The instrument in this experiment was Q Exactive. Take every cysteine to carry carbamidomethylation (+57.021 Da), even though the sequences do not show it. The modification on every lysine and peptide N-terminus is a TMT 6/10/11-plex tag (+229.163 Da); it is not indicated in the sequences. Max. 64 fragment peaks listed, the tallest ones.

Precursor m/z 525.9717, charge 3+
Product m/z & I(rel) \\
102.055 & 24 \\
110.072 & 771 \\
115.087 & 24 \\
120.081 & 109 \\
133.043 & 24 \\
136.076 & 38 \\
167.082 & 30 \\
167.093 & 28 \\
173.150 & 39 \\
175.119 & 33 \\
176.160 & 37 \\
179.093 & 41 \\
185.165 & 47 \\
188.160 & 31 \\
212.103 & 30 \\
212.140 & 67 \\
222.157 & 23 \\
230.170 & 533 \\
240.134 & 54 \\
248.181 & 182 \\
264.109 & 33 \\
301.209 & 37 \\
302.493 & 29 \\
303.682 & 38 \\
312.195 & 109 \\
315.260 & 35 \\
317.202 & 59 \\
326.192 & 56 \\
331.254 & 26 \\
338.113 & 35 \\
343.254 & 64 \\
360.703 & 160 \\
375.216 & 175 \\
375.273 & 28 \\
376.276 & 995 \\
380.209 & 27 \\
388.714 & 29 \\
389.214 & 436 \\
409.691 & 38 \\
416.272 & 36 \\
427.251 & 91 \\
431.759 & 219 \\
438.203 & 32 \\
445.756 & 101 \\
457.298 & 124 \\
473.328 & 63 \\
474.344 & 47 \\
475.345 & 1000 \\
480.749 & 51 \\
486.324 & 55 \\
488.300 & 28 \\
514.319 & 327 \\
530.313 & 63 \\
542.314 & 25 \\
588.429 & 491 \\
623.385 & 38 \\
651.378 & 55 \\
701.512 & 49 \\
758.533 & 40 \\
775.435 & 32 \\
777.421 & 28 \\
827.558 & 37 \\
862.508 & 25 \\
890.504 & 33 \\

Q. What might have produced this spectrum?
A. LNGHS(+79.97)GLIVK [99%]

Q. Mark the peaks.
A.
376.28: y1
475.35: y2
588.43: y3
701.51: y4
758.53: y5
343.25: b1
457.30: b2
514.32: b3
651.38: b4
326.19: b4^2
409.69: b5^2
438.20: b6^2
827.56: y6-H3PO4
360.70: b5-H3PO4^2
777.42: b6-H3PO4
389.21: b6-H3PO4^2
890.50: b7-H3PO4
445.76: b7-H3PO4^2
315.26: a1
486.32: a3
623.39: a4
338.11: internal S(+79.97)GL
110.07: immonium H
230.17: cleaved tag

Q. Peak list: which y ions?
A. y1, y2, y3, y4 and y5.

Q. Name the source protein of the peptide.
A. FERM domain-containing protein 6 (FRMD6, Q96NE9), residues 493 to 502.